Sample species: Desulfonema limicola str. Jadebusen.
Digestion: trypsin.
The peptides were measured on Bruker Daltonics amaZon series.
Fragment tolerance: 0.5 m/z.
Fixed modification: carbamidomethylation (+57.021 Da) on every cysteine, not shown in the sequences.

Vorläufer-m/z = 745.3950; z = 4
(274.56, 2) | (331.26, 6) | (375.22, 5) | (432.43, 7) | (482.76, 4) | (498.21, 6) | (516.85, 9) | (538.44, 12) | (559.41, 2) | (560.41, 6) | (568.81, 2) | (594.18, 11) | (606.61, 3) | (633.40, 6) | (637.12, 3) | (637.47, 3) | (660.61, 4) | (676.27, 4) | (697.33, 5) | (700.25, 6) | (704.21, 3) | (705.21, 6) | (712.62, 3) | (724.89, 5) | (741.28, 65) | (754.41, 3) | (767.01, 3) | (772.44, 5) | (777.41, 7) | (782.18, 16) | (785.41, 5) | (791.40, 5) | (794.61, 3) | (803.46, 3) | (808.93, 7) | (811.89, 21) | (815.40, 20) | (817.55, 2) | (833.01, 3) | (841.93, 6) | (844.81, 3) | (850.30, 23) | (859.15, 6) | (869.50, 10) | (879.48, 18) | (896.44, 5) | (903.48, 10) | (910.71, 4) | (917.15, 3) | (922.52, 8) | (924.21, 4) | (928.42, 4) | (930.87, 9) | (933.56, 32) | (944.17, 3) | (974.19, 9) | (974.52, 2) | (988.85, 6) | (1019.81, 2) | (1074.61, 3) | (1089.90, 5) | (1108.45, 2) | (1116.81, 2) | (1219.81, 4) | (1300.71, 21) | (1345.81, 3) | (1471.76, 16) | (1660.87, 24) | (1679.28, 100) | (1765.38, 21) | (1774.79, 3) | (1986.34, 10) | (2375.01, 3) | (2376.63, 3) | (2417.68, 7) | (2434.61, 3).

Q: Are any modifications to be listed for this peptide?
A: No reportable modification.

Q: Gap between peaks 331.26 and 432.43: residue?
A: The gap comes to 101.17. The residue that fits is threonine (T), residue mass 101.05.

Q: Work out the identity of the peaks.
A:
331.26 → y3 +VGR
432.43 → y4 +T
903.48 → y8
516.85 → y9(2+) +E
896.44 → y16(2+)
988.85 → y18(2+) +AI
697.33 → y19(3+) +I
777.41 → b6
1074.61 → b9 +IIA
594.18 → b10(2+) +I
1300.71 → b11 +L
930.87 → b16(2+)
974.19 → b17(2+) +S
1660.87 → y15-H2O
944.17 → y17-H2O(2+)
1471.76 → b13-NH3
933.56 → y25-H2O(3+) or y25-NH3(3+)
741.28 → p-H2O(4+)

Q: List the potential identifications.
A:
- YKELQDIIAILGMEELSEDDKLTVGR - secure, 99%

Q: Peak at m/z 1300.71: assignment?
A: Ion b11 is the peak at m/z 1300.71: the first 11 residues (YKELQDIIAIL), charge 1+.

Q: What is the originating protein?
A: ATP synthase subunit beta (atpD, A0A975B4D3), residues 376 to 401.

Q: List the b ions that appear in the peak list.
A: b6, b9, b10, b11, b16 and b17.